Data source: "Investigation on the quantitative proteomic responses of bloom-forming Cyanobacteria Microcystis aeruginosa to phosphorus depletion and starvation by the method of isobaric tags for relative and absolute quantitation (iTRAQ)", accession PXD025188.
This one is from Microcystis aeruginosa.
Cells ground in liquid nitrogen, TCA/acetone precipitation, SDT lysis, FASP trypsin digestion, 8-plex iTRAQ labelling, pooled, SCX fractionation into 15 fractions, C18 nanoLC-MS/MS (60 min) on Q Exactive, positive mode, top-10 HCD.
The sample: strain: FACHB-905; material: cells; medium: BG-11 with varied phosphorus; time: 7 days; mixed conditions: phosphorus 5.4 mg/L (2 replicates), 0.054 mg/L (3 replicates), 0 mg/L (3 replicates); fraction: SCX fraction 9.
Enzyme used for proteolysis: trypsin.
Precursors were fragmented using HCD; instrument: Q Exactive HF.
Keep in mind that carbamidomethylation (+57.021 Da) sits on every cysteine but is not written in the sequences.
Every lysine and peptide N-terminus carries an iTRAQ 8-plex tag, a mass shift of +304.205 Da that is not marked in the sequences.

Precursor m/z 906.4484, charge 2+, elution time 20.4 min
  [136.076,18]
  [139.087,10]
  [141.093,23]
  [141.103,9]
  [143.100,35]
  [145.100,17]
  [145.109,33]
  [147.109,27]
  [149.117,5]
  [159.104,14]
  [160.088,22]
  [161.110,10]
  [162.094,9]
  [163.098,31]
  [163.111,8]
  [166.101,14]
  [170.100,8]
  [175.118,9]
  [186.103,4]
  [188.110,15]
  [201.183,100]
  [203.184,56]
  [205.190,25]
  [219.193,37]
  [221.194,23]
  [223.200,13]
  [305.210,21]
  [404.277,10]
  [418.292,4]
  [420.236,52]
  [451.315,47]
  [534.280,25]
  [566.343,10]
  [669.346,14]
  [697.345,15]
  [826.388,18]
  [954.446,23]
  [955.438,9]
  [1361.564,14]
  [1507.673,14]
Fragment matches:
- y1 +K, 451.315
- y2 +D, 566.343
- b1 +D, 420.236
- b2 +N, 534.280
- b3 +Y, 697.345
- b4 +E, 826.388
- b5 +Q, 954.446
- b8 +YQ[+0.9840]D, 1361.564
- a3, 669.346
- immonium Y, 136.076
- cleaved tag, 305.210
Suggested sequence: DNYEQYQ[+0.9840]DK
Assignment confidence: fair
Other candidates: DNYEQ[+0.9840]YQDK - speculative; DNYEQYQDK picked at isotope +1 - speculative
Protein: thioredoxin-dependent peroxiredoxin (MAE_60930, B0JK61); Position in protein: 54-62; Organism: Microcystis aeruginosa; Measured neutral mass: 1810.882 Da